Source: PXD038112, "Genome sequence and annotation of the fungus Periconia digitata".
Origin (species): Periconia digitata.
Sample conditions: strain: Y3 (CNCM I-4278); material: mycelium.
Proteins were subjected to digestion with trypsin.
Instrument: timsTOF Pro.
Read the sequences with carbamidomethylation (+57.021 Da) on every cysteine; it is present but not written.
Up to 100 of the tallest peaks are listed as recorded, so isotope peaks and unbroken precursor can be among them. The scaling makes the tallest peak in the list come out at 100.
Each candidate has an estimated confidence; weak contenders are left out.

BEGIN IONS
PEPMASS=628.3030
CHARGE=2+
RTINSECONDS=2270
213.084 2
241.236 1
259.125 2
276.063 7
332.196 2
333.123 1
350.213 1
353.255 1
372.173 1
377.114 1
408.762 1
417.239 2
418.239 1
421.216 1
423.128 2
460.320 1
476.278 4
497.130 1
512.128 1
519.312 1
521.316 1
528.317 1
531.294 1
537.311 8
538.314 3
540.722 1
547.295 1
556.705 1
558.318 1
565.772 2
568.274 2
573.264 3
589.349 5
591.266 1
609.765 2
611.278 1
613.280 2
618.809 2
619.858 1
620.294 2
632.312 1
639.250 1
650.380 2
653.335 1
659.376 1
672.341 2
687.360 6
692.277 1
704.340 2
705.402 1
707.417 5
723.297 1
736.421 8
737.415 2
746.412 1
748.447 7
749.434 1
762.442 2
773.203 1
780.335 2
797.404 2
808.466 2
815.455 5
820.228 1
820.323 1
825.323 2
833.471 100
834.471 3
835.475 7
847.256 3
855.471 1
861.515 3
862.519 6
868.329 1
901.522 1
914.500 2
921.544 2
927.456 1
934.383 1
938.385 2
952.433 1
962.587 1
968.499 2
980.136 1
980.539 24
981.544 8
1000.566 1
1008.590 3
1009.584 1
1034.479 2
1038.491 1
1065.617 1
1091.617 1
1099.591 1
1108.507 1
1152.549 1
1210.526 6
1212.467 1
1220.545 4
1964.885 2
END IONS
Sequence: DCFPFLSLEK (confidence 99%)
Molecular formula: C58H86N12O17S | Calculated mass: 1254.5955 Da | Intensity explained: 50% | Backbone bonds with an ion: 5 of 9 | Neutral mass: 1254.591 Da | Order not shown by the fragments: D1-C2, S7-K10
Labelled peaks: y5+ (589.349), y6+ +F (736.421), y7+ +P (833.471), y7++ (417.239), y8+ +F (980.539), b2+ +DC (276.063), b3+ +F (423.128), b6+ +PFL (780.335), y2-NH3+ (259.125), y7-H2O+ (815.455), y7+ isotope (834.471), y8+ isotope (981.544)